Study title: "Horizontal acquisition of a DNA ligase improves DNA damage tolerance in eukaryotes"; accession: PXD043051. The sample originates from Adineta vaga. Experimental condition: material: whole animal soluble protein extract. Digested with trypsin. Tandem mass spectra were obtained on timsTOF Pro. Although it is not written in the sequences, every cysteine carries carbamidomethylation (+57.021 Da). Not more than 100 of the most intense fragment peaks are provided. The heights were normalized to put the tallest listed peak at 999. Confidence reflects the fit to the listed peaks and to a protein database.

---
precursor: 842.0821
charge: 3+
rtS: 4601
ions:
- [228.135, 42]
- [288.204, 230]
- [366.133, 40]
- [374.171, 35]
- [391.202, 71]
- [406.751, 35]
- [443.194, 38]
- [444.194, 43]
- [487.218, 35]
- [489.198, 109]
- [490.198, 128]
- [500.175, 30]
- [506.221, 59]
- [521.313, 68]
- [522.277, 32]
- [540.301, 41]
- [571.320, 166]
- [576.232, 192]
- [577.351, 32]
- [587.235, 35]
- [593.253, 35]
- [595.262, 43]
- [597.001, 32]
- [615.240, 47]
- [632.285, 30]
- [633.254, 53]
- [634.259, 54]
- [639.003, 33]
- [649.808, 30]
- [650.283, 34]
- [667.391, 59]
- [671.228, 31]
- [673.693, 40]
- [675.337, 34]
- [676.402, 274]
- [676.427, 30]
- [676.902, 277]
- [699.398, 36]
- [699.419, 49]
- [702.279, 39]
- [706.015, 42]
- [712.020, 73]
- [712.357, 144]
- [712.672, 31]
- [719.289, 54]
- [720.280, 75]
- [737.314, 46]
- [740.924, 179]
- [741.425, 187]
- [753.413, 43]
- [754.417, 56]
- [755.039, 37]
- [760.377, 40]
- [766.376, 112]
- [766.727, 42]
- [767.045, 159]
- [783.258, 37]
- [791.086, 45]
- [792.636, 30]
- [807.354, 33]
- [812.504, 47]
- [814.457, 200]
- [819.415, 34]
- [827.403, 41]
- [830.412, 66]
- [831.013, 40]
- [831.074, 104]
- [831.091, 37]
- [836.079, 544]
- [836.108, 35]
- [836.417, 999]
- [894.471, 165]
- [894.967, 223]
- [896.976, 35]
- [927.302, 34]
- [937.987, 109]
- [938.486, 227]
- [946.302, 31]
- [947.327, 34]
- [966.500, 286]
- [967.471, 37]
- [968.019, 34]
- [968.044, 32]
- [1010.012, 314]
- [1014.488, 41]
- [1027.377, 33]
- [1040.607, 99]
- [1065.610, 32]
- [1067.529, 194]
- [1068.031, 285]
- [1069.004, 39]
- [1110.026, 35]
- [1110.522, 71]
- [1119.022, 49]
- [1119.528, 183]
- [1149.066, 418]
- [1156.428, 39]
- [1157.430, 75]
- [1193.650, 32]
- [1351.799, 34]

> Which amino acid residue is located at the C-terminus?
R = arginine.

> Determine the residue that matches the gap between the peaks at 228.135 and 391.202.
Difference 163.067, in line with tyrosine (Y) (residue mass 163.063).

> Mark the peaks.
- 228.135: b2
- 288.204: y2
- 366.133: YDS internal
- 374.171: b3-NH3
- 391.202: b3
- 406.751: y7^2
- 489.198: b4-NH3
- 506.221: b4
- 540.301: PTILD internal
- 571.320: y5
- 576.232: b5-NH3
- 577.351: y10^2
- 593.253: b5
- 633.254: b6-NH3
- 650.283: b6
- 667.391: y12-H2O^2
- 676.402: y12^2
- 676.902: y12^2 iso1
- 699.419: y6
- 712.020: y19^3
- 712.357: y19^3 iso1
- 719.289: b7-H2O
- 720.280: b7-NH3
- 737.314: b7
- 740.924: y13^2
- 741.425: y13^2 iso1
- 766.376: y20^3
- 812.504: y7
- 814.457: y14^2
- 836.079: precursor-H2O^3
- 836.417: precursor-NH3^3
- 894.471: y15^2
- 894.967: y15^2 iso1
- 937.987: y16^2
- 938.486: y16^2 iso1
- 966.500: y17^2
- 1010.012: y18^2
- 1027.377: b9-NH3
- 1040.607: y9
- 1067.529: y19^2
- 1068.031: y19^2 iso1
- 1110.026: b20-H2O^2
- 1110.522: b20-NH3^2
- 1119.022: b20^2
- 1149.066: y20^2
- 1156.428: b10-NH3
- 1351.799: y12

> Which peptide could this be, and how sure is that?
QVYDSGSCFEPTILDIKPADLR [99%]